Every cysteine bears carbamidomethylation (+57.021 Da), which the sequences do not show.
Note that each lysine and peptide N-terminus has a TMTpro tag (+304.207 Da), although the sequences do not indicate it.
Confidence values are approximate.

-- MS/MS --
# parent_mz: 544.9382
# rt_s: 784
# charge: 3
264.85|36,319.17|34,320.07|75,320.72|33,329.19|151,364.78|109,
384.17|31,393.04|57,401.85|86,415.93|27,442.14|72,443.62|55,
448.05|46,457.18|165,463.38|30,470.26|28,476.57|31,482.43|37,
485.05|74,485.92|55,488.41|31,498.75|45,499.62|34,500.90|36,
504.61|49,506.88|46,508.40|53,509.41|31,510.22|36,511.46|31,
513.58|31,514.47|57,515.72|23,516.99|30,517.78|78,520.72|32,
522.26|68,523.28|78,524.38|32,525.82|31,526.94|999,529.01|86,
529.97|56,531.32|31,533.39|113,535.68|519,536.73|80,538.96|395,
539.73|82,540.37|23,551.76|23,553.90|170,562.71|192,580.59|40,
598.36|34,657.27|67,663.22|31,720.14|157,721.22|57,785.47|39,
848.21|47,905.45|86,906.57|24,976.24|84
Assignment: HSQAGQGQSEGSR 0.99
Bonds covered: 8 of 12
Organism: Homo sapiens
Measured neutral mass: 1631.793 Da
Order not shown by the fragments: Q8-E10, G11-R13
Fragment annotation:
y3 319.17
y6 663.22
y7 720.14
y8 848.21
y9 905.45
y10 976.24
b1 442.14
b2 529.01
b3 657.27
b3++ 329.19
b4++ 364.78
b6++ 457.18
precursor-H2O+++ 538.96
y7 M+1 721.22
y9 M+1 906.57

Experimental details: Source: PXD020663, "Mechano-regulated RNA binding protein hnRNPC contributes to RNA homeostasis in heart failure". The sample was taken from Homo sapiens. Peptides were generated by digestion with trypsin. Run on Orbitrap Fusion Lumos, fragmented with CID. MS2 resolution: low (0.5 m/z tolerance).